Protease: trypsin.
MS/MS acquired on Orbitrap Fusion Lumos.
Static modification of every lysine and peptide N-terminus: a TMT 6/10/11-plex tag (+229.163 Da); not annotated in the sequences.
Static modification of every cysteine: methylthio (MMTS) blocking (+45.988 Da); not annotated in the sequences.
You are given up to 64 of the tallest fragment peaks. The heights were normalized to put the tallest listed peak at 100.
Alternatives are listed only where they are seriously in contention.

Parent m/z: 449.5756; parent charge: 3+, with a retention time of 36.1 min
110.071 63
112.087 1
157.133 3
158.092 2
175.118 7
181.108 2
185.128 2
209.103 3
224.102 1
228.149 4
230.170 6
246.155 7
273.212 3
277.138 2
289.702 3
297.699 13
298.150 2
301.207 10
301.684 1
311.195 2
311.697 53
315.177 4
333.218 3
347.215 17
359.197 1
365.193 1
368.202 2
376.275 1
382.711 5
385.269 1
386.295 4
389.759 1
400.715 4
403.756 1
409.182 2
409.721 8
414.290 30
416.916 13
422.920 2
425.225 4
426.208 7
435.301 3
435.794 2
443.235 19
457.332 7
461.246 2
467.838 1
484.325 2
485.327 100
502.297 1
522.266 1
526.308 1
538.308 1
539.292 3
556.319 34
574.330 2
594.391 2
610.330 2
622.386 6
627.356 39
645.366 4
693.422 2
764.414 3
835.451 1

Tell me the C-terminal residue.
Arginine, i.e. R.

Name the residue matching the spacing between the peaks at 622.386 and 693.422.
The separation is 71.036, consistent with alanine (A) at residue mass 71.037.

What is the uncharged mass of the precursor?
Using (m/z − 1.00728) × 3, the mass is 1345.705 Da.

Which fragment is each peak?
110.071,imm H
112.087,imm R-NH3
157.133,int LA-CO
158.092,y1-NH3
175.118,y1
181.108,int AH-CO
185.128,int LA
209.103,int AH
230.170,tag ion
246.155,y2
273.212,a1
301.207,b1
311.697,b4 2+
315.177,y3-H3PO4
347.215,b5 2+
382.711,y7-H3PO4 2+
386.295,a2
403.756,b6 2+
414.290,b2
416.916,precursor-H3PO4 3+
443.235,y4-H3PO4
457.332,a3
485.327,b3
502.297,b8-H3PO4 2+
556.319,y5-H3PO4
594.391,a4
622.386,b4
627.356,y6-H3PO4
693.422,b5
764.414,y7-H3PO4
835.451,y8-H3PO4

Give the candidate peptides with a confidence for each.
ALAHALQS[Phospho]AR
Probability correct: 99%

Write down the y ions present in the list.
y1 and y2.

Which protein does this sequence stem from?
Myosin-4 (Myh4, Q5SX39), residues 1332 to 1341; number of other genes with the same peptide: 1.

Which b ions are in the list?
b1, b2, b3, b4, b5 and b6.

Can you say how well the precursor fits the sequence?
With a calculated m/z of 449.5763, the error comes to -1.5 ppm.